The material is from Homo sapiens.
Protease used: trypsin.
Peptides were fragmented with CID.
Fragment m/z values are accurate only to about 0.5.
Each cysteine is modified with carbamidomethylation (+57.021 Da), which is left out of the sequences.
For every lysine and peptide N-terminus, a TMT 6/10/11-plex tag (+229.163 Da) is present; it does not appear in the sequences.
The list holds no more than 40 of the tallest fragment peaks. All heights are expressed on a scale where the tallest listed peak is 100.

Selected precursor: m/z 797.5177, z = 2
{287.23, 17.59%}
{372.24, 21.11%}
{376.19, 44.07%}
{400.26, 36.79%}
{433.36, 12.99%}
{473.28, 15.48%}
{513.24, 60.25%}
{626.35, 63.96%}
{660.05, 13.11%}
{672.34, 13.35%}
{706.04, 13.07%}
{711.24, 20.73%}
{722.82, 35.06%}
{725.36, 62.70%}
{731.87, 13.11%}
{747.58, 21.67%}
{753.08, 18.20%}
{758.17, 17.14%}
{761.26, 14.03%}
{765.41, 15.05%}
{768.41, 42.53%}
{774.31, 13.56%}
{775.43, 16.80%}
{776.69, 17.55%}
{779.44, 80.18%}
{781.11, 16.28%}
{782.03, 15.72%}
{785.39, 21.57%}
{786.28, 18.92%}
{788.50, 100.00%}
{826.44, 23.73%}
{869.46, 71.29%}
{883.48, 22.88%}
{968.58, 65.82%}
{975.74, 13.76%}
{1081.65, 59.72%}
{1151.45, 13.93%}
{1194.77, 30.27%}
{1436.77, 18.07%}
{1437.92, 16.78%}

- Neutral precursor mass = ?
  The neutral mass is 1593.021 Da, from (m/z − 1.00728) × 2.

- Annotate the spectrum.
  768.41,y7
869.46,y8 +T
968.58,y9 +V
1081.65,y10 +L
1194.77,y11 +L
287.23,b1 +G
400.26,b2 +L
513.24,b3 +L
626.35,b4 +L
725.36,b5 +V
826.44,b6 +T
883.48,b7 +G
372.24,a2
788.50,p-H2O^2

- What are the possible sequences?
  GLLLVTGPLVLNR [very high]

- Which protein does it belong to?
  Large ribosomal subunit protein eL6 (RPL6, Q02878), residues 171 to 183.

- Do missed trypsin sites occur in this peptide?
  None.

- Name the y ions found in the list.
  y7, y8, y9, y10 and y11.

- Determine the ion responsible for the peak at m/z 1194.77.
  The peak at m/z 1194.77 is the ion y11, which here means the last 11 residues (LLVTGPLVLNR), charge 1+.